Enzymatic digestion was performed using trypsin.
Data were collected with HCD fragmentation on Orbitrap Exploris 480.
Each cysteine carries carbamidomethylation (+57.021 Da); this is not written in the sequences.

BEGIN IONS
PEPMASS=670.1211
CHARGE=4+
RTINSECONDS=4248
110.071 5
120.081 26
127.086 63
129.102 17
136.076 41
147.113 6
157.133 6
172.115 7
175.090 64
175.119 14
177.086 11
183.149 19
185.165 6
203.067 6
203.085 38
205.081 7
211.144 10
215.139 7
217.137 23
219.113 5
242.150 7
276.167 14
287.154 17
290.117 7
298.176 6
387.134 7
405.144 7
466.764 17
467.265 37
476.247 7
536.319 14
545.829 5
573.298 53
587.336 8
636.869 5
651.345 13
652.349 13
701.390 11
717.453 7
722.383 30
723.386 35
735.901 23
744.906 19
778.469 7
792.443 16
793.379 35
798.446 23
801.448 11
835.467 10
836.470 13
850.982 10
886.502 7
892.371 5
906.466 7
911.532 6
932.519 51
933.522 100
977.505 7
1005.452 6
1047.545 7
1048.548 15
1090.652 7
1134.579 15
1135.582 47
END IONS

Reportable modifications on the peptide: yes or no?
Negative.

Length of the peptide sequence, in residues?
24 amino acid residues.

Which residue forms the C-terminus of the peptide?
R, that is, arginine.

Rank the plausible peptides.
KLLDIPDHLQVESIVALGYPAETR (very strong)

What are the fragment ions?
573.30 y5 | 932.52 b8 | 136.08 imm Y | 793.38 y7 | 735.90 b13-H2O 2+ | 744.91 b13 2+ | 287.15 y5 2+ | 466.76 b8 2+ | 792.44 b14-H2O 2+ | 276.17 y2 | 175.12 y1 | 801.45 b14 2+ | 701.39 b12 2+ | 850.98 b15 2+ | 587.34 b10 2+ | 906.47 y8 | 476.25 y4 | 977.51 y9 | 242.15 internal-ALG | 886.50 b16 2+ | 110.07 imm H | 636.87 b11 2+
Apparently also in the isolation window: AMSDPIADFLTR [z=2] - 203.09 b2 | 290.12 b3 | 405.14 b4 | 536.32 y4 | 651.35 y5 | 722.38 y6 | 835.47 y7 | 1047.55 y9 | 1134.58 y10